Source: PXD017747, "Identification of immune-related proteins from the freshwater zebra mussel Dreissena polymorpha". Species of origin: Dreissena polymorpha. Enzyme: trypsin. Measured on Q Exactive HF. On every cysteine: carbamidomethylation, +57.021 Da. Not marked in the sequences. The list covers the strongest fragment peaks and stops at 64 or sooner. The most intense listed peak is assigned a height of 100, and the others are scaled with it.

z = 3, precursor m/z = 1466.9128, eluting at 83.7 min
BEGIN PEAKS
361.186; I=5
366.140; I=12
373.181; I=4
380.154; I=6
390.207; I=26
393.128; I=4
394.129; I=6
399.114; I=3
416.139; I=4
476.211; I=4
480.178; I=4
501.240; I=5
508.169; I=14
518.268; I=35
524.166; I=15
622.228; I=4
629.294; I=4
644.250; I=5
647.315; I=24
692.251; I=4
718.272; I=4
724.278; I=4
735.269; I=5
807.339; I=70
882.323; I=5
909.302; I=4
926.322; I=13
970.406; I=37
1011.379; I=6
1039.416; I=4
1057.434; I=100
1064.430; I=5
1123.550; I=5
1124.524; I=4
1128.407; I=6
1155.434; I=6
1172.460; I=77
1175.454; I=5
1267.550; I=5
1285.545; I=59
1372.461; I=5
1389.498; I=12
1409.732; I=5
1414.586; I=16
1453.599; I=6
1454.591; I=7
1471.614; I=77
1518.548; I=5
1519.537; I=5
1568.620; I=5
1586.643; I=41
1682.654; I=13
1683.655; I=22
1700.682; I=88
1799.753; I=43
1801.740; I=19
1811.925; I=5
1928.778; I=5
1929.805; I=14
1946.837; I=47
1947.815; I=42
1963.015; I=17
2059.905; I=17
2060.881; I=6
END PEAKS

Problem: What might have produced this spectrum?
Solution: MMMNPSSM(+15.99)SDNFESGTSDTSWLFVNDGELDSYCEQNTR, good

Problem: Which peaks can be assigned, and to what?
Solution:
y8 1057.434
y14 1700.682
y9 1172.460
y12 1471.614
y6 807.339
y10 1285.545
y16 1946.837
y15 1799.753
y13 1586.643
y7 970.406
y4 518.268
y3 390.207
y5 647.315
y14-NH3 1683.655
y31-H2O(2+) 1801.740
y17 2059.905
y11 1414.586
b4 508.169
y16-NH3 1929.805
b8 926.322
y14-H2O 1682.654
b12 1389.498
a3 366.140
y12-NH3 1454.591
y12-H2O 1453.599
b3 394.129
y9-NH3 1155.434
y4-NH3 501.240
b13 1518.548
int(FVN) 361.186
y13-H2O 1568.620
b12-NH3 1372.461
y10-H2O 1267.550
y8-H2O 1039.416
int(NDGE) 416.139
a4 480.178
b6 692.251
b8-NH3 909.302
int(FVND) 476.211
y3-NH3 373.181
y5-H2O 629.294